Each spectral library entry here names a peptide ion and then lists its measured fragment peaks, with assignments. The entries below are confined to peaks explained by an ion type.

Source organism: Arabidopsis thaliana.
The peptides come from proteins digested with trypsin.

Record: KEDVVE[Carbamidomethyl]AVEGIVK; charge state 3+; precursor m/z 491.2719
1) 147.113/122 (y1)
2) 171.112/68 (internal AV)
3) 187.107/28 (internal DV-CO)
4) 201.124/30 (internal VE-CO)
5) 215.102/25 (internal DV)
6) 228.170/54 (y2-H2O)
7) 229.118/44 (internal VE)
8) 240.134/73 (b2-H2O)
9) 246.181/211 (y2)
10) 258.145/158 (b2)
11) 282.145/48 (internal AVE-H2O)
12) 286.140/115 (internal VE[Carbamidomethyl])
13) 300.155/100 (internal AVE)
14) 314.172/33 (internal DVV)
15) 322.703/40 (y6++)
16) 344.145/29 (internal EDV)
17) 355.161/82 (b3-H2O)
18) 357.175/90 (internal VE[Carbamidomethyl]A)
19) 359.264/26 (y3)
20) 373.172/62 (b3)
21) 379.190/171 (b6++)
22) 399.224/84 (internal VEGI)
23) 414.708/30 (b7++)
24) 416.286/304 (y4)
25) 443.214/51 (internal EDVV)
26) 454.229/81 (b4-H2O)
27) 472.240/500 (b4)
28) 500.236/29 (internal DVVE[Carbamidomethyl])
29) 527.318/103 (y5-H2O)
30) 543.310/71 (a5)
31) 545.329/573 (y5)
32) 553.297/101 (b5-H2O)
33) 571.308/999 (b5)
34) 644.397/506 (y6)
35) 715.434/841 (y7)
36) 757.370/221 (b6)
37) 828.408/241 (b7)
38) 901.497/191 (y8)
39) 927.473/27 (b8)
Probability: 90%